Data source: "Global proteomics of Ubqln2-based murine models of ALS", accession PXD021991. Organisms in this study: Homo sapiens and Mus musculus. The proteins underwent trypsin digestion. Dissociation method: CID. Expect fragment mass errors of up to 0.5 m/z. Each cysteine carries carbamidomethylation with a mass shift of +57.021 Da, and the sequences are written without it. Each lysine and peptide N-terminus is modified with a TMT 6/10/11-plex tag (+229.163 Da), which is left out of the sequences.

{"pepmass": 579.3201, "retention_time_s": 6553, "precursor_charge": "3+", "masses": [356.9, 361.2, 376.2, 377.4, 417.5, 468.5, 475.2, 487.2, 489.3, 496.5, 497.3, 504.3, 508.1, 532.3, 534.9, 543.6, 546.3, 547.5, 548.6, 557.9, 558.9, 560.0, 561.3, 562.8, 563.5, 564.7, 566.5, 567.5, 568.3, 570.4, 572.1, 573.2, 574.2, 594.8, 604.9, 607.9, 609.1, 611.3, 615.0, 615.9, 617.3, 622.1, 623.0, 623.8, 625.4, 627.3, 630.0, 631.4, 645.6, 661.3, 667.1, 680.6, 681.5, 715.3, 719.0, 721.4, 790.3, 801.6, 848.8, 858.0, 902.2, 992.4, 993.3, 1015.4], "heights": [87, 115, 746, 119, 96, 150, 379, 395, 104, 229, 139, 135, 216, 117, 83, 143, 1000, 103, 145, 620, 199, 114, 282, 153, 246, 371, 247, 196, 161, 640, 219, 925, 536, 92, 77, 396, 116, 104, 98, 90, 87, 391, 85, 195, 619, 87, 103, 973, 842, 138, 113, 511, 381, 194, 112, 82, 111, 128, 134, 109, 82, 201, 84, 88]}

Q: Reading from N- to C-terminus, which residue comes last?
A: R, that is, arginine.

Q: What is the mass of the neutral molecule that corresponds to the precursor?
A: Neutral mass = 3 × (m/z − 1.00728) = 1734.938 Da.

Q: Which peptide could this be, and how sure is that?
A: LMLQYGGVASPSQR (almost certain)

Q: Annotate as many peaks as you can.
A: 487.2 -> y4, 546.3 -> b8++, 625.4 -> b10++, 715.3 -> b4, 992.4 -> b7, 993.3 -> b7 isotope